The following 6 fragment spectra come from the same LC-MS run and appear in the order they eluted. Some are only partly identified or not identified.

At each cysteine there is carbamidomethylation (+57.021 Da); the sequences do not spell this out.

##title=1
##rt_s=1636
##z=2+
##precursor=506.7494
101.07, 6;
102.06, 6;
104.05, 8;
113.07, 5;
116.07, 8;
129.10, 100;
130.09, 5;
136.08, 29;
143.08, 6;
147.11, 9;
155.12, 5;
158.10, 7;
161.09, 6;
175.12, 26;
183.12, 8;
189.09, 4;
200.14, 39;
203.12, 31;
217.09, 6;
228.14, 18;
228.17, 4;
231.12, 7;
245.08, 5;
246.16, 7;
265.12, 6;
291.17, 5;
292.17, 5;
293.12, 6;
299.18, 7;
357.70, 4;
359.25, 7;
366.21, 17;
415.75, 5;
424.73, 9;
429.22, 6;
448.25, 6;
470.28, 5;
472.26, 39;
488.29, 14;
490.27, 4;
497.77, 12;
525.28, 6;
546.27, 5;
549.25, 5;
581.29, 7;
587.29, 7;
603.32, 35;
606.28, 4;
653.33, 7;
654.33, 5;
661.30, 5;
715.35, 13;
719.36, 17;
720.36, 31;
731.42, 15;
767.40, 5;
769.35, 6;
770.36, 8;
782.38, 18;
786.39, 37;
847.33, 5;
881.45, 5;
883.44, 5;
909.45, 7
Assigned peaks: y1 +K 147.11; y3 +SG 291.17; y6 +AYQ 653.33; y7 +E 782.38; y8 +V 881.45; b2 +MV 231.12; y1-H2O 129.10; y1-NH3 130.09; a2 203.12; imm. Q 101.07; imm. E 102.06; imm. M 104.05; imm. Y 136.08
Likeliest peptide: MVEAYQSGK
Match confidence: 0.80
Competing matches: nothing close

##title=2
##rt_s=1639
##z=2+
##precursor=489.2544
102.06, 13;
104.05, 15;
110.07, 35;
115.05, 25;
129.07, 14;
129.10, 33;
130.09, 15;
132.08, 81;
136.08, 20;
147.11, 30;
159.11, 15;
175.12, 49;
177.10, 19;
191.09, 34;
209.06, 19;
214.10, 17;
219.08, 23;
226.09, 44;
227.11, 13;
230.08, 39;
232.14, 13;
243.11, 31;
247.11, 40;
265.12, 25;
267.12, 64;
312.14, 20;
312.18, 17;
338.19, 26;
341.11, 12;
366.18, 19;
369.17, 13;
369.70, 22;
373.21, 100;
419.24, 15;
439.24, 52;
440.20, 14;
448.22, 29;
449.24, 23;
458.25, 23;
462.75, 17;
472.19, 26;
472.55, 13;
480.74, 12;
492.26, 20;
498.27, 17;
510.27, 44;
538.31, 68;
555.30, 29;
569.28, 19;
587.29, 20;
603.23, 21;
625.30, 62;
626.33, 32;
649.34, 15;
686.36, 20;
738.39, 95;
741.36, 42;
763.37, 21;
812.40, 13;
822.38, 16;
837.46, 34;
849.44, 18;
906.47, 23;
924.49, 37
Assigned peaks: no ion series assigned
Likeliest peptide: not identified

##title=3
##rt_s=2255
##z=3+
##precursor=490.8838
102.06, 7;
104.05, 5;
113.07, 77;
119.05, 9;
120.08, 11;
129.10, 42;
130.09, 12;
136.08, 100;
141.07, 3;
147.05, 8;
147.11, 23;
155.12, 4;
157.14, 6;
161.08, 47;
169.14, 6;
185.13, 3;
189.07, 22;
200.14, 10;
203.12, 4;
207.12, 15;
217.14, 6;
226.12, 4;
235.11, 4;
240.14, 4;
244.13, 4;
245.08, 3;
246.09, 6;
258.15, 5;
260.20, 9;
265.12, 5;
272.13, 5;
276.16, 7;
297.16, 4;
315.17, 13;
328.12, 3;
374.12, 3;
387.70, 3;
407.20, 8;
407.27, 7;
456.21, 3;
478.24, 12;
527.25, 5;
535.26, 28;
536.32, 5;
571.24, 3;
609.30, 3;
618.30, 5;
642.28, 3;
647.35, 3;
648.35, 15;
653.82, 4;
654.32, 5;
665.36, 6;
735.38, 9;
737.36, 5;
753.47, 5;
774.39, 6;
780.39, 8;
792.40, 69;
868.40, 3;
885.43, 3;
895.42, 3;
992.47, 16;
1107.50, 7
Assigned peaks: no ion series assigned
Likeliest peptide: unassigned

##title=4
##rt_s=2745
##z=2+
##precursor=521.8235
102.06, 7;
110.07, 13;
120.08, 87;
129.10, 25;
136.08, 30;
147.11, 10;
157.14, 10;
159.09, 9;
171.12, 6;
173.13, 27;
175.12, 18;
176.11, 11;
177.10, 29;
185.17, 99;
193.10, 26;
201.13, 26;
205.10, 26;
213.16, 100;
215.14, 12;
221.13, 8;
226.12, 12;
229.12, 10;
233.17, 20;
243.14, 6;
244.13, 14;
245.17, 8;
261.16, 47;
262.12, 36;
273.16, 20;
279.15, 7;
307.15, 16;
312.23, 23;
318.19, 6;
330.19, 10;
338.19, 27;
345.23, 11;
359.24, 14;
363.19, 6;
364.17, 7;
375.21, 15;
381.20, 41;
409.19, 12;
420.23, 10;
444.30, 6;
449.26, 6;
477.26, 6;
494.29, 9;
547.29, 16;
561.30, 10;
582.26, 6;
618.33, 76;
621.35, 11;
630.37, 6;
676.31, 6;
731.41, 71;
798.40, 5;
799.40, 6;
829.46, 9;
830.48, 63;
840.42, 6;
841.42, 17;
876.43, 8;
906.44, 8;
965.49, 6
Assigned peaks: y1 +R 175.12; y3 +IA 359.24; y5 +SD 561.30; y6 +G 618.33; y7 +I 731.41; y8 +V 830.48; b2 +VL 213.16; b3 +V 312.23; a2 185.17
Likeliest peptide: VLVIGSDIAR
Match confidence: 0.95
Competing matches: nothing close
Calculated monoisotopic mass: 1041.6182 Da
Precursor mass error: +13.6 ppm

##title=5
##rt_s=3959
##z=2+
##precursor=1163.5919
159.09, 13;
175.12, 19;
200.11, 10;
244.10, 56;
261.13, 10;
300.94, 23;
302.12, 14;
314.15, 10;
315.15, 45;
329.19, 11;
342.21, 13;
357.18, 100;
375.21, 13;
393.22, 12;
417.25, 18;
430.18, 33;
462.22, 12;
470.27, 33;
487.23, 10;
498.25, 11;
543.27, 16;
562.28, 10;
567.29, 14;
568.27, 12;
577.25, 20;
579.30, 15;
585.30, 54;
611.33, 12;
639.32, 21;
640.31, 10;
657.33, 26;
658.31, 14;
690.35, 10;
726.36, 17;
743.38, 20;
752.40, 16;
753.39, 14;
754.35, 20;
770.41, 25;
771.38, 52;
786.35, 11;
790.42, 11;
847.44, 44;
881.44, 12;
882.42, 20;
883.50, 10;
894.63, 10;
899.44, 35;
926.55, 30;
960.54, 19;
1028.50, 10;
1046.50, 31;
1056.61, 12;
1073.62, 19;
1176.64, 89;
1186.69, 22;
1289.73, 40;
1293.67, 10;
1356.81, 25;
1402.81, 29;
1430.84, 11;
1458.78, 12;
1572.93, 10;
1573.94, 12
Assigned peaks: no ion series assigned
Likeliest peptide: not identified

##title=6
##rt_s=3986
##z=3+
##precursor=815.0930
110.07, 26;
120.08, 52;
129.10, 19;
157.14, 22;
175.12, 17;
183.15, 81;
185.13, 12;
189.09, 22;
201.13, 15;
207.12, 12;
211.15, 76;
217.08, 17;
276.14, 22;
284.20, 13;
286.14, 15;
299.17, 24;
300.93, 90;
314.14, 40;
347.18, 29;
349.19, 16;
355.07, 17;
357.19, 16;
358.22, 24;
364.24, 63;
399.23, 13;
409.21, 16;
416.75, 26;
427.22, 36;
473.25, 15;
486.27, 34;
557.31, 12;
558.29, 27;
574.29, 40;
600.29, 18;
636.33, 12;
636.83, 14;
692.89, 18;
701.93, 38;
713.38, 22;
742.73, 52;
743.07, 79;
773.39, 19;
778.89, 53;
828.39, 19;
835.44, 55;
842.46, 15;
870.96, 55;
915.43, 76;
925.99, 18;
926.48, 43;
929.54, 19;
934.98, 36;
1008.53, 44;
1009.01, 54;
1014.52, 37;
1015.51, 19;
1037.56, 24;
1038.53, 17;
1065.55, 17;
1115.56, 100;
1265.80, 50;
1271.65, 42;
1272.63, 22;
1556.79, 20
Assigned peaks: no ion series assigned
Likeliest peptide: unidentified

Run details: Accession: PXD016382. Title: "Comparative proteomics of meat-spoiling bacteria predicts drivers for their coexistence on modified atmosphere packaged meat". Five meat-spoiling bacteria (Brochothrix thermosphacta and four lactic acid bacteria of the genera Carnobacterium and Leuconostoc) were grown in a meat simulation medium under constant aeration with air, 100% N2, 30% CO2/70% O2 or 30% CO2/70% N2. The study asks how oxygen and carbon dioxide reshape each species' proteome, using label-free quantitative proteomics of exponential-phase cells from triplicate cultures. The sample: material: bacterial cells; medium: meat simulation medium; time: exponential growth phase. The protein sample was treated with trypsin for digestion. Acquisition: HCD on Q Exactive HF-X.